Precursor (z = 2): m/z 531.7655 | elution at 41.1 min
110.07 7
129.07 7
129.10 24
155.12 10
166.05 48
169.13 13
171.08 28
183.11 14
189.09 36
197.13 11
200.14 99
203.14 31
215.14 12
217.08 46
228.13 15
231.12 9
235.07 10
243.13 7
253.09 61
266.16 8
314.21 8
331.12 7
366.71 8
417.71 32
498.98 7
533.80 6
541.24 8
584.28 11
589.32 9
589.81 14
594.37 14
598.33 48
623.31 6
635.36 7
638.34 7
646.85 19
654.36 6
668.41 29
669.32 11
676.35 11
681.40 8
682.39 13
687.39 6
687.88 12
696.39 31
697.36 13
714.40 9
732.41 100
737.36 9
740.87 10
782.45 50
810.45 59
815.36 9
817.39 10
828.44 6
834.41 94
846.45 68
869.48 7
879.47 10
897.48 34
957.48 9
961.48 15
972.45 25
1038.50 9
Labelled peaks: {"y1 +M(ox)": 166.05, "y2 +S": 253.09, "y5 +RLL": 635.36, "y6 +P": 732.41, "y6++": 366.71, "y7 +N": 846.45, "y8 +D": 961.48, "b2 +TD": 217.08, "b3 +N": 331.12, "b5 +PR": 584.28, "b6 +L": 697.36, "b7 +L": 810.45, "b8 +S": 897.48, "y2-H2O": 235.07, "y6-CH4SO": 668.41, "y6-H2O": 714.40, "y7-H2O": 828.44, "b8-H2O": 879.47, "a2": 189.09, "a7": 782.45, "a8": 869.48, "int LLS": 314.21}
Best candidate: TDNPRLLSM(ox)
ID confidence: 0.99
PTMs: oxidation on M9
Chemical formula: C43H75N13O16S
Bonds covered: 8 of 8
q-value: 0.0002
Organism: Homo sapiens

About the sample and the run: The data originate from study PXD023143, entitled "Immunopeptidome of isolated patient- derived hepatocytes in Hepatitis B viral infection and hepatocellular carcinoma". Sample source (organism): Homo sapiens. Experimental condition: extract: HLA-I bound peptides (immunoprecipitation). No protease was used to prepare these peptides. Fragmentation by HCD; spectra measured on Orbitrap Fusion Lumos.